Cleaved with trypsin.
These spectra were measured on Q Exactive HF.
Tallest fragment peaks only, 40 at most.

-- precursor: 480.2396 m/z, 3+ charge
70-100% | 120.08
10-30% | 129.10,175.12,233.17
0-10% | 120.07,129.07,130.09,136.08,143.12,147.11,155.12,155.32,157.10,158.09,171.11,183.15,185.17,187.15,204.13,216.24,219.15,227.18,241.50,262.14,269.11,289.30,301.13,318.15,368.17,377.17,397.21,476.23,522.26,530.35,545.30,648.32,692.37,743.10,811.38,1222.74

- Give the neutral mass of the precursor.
  A neutral mass of 1437.697 Da follows from (m/z − 1.00728) × 3.

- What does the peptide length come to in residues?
  Length: 12 residues.

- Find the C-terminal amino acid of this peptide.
  K, that is, lysine.

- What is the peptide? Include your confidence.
  FLVMHYTAVDDK
Chance of being right: 0.99
Alternatives: none found

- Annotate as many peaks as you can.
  {"immonium F": 120.08, "y1-H2O": 129.10, "y1-NH3": 130.09, "immonium Y": 136.08, "AV-CO internal": 143.12, "y1": 147.11, "AV internal": 171.11, "a2": 233.17, "y2": 262.14, "MH internal": 269.11, "HY internal": 301.13, "VMH internal": 368.17, "y3": 377.17, "y4": 476.23, "y6": 648.32, "y7": 811.38}